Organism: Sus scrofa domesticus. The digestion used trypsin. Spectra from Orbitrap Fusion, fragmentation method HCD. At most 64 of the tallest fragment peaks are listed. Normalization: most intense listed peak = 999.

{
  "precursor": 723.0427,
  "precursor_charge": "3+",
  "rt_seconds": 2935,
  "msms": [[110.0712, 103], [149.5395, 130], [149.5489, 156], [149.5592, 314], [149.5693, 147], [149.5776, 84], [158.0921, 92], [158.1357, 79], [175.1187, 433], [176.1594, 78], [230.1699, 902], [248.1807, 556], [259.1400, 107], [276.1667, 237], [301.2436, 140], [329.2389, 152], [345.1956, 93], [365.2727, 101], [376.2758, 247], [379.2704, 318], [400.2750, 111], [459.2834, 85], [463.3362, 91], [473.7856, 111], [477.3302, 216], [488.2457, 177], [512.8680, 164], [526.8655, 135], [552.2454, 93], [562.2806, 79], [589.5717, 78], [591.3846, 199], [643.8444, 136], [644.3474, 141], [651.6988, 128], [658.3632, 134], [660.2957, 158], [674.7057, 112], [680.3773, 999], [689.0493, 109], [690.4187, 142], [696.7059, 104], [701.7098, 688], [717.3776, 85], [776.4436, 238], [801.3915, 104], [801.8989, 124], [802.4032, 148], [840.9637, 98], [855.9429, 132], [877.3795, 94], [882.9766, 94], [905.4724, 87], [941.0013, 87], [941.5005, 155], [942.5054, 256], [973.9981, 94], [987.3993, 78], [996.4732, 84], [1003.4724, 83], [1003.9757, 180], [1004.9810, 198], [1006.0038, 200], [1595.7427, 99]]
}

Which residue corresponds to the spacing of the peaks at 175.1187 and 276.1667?
A residue mass of 101.0477, that of threonine (T), matches the observed gap of 101.0480.

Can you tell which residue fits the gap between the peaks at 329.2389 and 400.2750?
It works out to 71.0361, which fits alanine (A) (residue mass 71.0371).

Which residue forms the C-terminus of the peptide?
Arginine (R)

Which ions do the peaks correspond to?
175.1187: y_1+ +R; 276.1667: y_2+ +T; 552.2454: y_4+ +EM(ox); 329.2389: b_1+ +(tmt)-V; 400.2750: b_2+ +A; 379.2704: b_3++ +K(tmt); 477.3302: b_5++ +PV; 526.8655: b_6++ +V; 591.3846: b_7++ +E; 158.0921: y_1-NH3+; 259.1400: y_2-NH3+; 488.2457: y_4-CH4SO+; 660.2957: y_6-CH4SO+; 301.2436: a_1+; 701.7098: prec-CH4SO+++; 230.1699: tag ion

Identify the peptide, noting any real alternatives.
(tmt)-VAK(tmt)PVVEM(ox)DGDEM(ox)TR [99%]

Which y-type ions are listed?
y1, y2 and y4.

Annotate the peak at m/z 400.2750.
Peak m/z 400.2750 -> b_2+: the first 2 residues (VA), charge 1+.

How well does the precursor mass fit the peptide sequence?
The error is -0.2 ppm, given a calculated m/z of 723.0428.